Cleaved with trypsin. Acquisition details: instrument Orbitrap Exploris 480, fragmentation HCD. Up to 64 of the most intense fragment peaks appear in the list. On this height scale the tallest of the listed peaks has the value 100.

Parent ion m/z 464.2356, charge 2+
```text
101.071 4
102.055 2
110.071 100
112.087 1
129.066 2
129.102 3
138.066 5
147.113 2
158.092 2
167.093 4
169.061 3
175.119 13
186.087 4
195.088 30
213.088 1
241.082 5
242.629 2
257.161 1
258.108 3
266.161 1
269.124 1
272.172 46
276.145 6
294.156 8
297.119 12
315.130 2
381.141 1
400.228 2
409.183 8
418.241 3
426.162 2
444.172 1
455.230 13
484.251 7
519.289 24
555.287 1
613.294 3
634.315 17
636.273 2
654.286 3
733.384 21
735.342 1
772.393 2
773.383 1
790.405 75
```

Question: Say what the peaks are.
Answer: 175.12: y1 +R, 418.24: y4 +GSV, 519.29: y5 +T, 634.32: y6 +D, 733.38: y7 +V, 790.41: y8 +G, 195.09: b2 +HG, 294.16: b3 +V, 409.18: b4 +D, 654.29: b7 +TGS, 158.09: y1-NH3, 257.16: y2-NH3, 400.23: y4-H2O, 772.39: y8-H2O, 773.38: y8-NH3, 276.15: b3-H2O, 636.27: b7-H2O, 735.34: b8-H2O, 167.09: a2, 266.16: a3, 455.23: prec-H2O(2+), 110.07: H immonium, 112.09: R-NH3 immonium

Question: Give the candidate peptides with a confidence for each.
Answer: HGVDTGSVR
Probability: 99%
Likely co-fragmented peptide: EGQEPDPR (2+, m/z 464.21): 272.17: y2, 315.13: b3, 444.17: b4, 484.25: y4, 613.29: y5